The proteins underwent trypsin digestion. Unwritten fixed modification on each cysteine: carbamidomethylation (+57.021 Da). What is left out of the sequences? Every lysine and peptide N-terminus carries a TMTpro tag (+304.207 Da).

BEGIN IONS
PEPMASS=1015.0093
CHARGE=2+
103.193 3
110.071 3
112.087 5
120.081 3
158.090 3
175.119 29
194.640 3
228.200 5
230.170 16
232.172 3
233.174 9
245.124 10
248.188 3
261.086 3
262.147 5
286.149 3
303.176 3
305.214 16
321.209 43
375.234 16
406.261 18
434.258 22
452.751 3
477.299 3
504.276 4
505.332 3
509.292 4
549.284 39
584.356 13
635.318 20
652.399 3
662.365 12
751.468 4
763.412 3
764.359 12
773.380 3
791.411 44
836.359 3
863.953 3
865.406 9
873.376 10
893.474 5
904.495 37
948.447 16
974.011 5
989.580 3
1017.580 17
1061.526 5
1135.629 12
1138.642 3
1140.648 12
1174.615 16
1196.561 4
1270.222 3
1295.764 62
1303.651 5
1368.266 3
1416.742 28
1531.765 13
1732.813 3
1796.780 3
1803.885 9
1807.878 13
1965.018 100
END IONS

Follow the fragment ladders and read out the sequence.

Precursor neutral mass is 2028.004 Da (m/z 1015.0093, charge state 2+).

From the C-terminus, the y series, with water plus one proton (19.018) as its origin:
y1 175.119: +156.101 = R
y2 262.147: +87.028 = S
y3 375.234: +113.087 = L/I
y4 504.276: +129.042 = E
y5 635.318: +131.042 = M
y6 764.359: +129.041 = E
y7 865.406: +101.047 = T
From the last y ion to the whole peptide (MH+): 1163.61 = a gap that this step does not resolve

b series | from N-terminus | start H+ (1.007):
b1 434.258: +433.251 = E with the terminal +304.21
b2 549.284: +115.026 = D
b3 662.365: +113.081 = L/I
b4 791.411: +129.046 = E
b5 904.495: +113.084 = L/I
b6 1017.580: +113.085 = L/I

Between the cleavages of b 1017.580 and y 865.406, by the precursor mass: 147.03 = M(+15.99)

The peptide assignment is EDLELIM[Oxidation]TEMEISR, for which the calculated mass is 2028.008 Da. Caveat: nothing in these steps tells L from I.

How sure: 0.99
Fragment ions:
b4+	791.41
b2+	549.28
b5+	904.50
y1+	175.12
y12-CH4SO+	1416.74
b1+	434.26
y5+	635.32
a1+	406.26
b6+	1017.58
y10-CH4SO+	1174.62
y8-CH4SO+	948.45
y3+	375.23
intact tag	305.21
y13-CH4SO+	1531.77
b3+	662.37
y6+	764.36
y2-NH3+	245.12
y7+	865.41
y11-CH4SO+	1303.65
y2+	262.15
y9-CH4SO+	1061.53
R-NH3 immonium	112.09
y4+	504.28
y1-NH3+	158.09
a4+	763.41
a6+	989.58